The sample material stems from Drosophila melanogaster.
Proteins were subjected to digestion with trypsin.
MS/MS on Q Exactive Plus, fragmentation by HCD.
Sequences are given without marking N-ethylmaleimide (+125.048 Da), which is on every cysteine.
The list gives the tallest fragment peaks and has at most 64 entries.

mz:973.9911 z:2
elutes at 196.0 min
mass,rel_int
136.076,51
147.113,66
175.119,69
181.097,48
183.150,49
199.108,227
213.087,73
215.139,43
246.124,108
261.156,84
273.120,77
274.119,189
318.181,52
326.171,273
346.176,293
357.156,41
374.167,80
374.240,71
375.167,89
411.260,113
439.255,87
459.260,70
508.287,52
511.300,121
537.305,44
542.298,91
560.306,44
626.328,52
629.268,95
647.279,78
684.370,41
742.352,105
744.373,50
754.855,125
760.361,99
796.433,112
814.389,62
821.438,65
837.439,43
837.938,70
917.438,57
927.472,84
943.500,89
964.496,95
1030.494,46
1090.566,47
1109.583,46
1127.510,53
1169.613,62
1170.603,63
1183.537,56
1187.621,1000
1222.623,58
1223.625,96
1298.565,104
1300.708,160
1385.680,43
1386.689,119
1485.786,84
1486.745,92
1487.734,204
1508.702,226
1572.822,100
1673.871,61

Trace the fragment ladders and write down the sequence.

A neutral mass of 1945.968 Da follows from the precursor at m/z 973.9911 with charge 2+.

y ions, from the C-terminus, starting at water plus a proton (19.018):
y1 147.113: +128.095 = K
y2 261.156: +114.043 = N
y3 374.240: +113.084 = L/I
y4 511.300: +137.060 = H
y5 626.328: +115.028 = D
y7 796.433: +170.105 = possibly A + V, or G + L/I
y8 943.500: +147.067 = F
y9 1090.566: +147.066 = F
y10 1187.621: +97.055 = P
y11 1300.708: +113.087 = L/I
y13 1485.786: +185.078 = possibly A + N, or G + Q
y14 1572.822: +87.036 = S
y15 1673.871: +101.049 = T
Subtract the last y ion from the whole peptide (MH+): 273.10 = possibly S + W

The b series goes from the N-terminus, and its starting value is a proton (1.007):
b2 274.119: +273.112 = possibly S + W
b3 375.167: +101.048 = T
b(n) 647.279: +272.112 = an unresolved gap
b(n) 760.361: +113.082 = L/I

That gives <273.112>TS<185.078>LPFF<170.105>DHLNK; these steps do not settle the rest. Any L could be I.

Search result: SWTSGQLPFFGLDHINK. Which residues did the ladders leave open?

Gap 273.112 -> SW (273.111)
Gap 185.078 -> GQ (185.080)
Gap 170.105 -> GL (170.106)
Whole peptide: calculated 1945.969 Da, measured 1945.968.

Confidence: 0.99
Peak labels: 147.113: y1; 246.124: a2; 261.156: y2; 273.120: int(SGQ); 274.119: b2; 318.181: int(FGL); 357.156: b3-H2O; 374.167: int(TSGQ); 374.240: y3; 375.167: b3; 511.300: y4; 626.328: y5; 629.268: b6-H2O; 647.279: b6; 742.352: b7-H2O; 760.361: b7; 796.433: y7; 837.439: y15++; 837.938: y15++ M+1; 943.500: y8; 1090.566: y9; 1169.613: y10-H2O; 1170.603: y10-NH3; 1187.621: y10; 1300.708: y11; 1485.786: y13; 1572.822: y14; 1673.871: y15